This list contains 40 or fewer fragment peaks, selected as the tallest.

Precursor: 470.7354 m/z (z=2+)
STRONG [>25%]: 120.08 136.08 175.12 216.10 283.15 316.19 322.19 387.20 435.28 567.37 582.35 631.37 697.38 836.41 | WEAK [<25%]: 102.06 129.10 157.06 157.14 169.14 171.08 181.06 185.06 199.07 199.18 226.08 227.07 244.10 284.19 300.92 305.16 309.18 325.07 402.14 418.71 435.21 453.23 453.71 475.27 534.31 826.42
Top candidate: NEDFIFR
Estimated confidence: 99%
Formula: C43H61N11O13
Theoretical neutral mass: 939.4450 Da
Error: +11.9 ppm
Intensity explained: 39%
Bond coverage: 5 of 6
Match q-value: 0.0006
Residues the ladder does not order: F4-I5
Peak identities:
ion	m/z
y1	175.12
y2	322.19
y4	582.35
y5	697.38
y6	826.42
b2	244.10
y2-NH3	305.16
b2-H2O	226.08
b2-NH3	227.07
a2	216.10
E immonium	102.06
F immonium	120.08

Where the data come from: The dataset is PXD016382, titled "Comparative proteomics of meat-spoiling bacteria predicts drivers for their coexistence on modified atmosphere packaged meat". Recorded for this sample: material: bacterial cells; medium: meat simulation medium; time: exponential growth phase. The sample was digested using trypsin. Fragmentation by HCD; spectra measured on Q Exactive HF-X.